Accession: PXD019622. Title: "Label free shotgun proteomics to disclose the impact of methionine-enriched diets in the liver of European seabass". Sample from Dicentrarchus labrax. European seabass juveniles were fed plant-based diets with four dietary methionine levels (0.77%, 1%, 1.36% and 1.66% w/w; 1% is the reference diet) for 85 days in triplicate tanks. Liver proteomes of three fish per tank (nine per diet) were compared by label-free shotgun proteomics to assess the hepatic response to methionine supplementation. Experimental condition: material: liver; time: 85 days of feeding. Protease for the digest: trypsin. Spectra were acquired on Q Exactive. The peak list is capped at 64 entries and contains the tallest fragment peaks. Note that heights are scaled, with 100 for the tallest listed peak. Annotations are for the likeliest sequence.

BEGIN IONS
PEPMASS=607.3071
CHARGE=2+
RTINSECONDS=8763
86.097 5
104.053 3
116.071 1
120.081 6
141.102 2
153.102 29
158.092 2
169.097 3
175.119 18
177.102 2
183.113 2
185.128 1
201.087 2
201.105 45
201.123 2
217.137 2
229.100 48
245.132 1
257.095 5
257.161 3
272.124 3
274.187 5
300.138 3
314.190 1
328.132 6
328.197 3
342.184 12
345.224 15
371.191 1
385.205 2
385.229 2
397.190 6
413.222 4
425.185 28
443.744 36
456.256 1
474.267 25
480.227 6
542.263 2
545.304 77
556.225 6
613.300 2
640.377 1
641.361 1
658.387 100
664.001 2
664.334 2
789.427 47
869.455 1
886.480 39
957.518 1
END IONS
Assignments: 658.387: y6; 545.304: y5; 229.100: a2; 789.427: y7; 886.480: y8; 443.744: y8++; 425.185: b4; 474.267: y4; 175.119: y1; 345.224: y3; 342.184: int(PML); 397.190: a4; 556.225: b5; 328.132: b3; 274.187: y2; 86.097: imm(L/I); 257.095: b2; 413.222: int(LAPM); 300.138: a3; 104.053: imm(M); 257.161: y2-NH3; 272.124: int(AEA); 328.197: y3-NH3; 169.097: int(AP); 542.263: int(PMLAE); 217.137: int(ML-CO); 613.300: int(PMLAEA); 201.087: int(AE); 158.092: y1-NH3; 141.102: int(AP-CO); 385.205: int(LAEA); 185.128: int(LA); 456.256: y4-H2O; 641.361: y6-NH3; 245.132: int(ML); 869.455: y8-NH3; 640.377: y6-H2O; 957.518: y9; 371.191: int(AEAV)
Interpretation: C[Pyro-carbamidomethyl]LAPMLAEAVR - 75%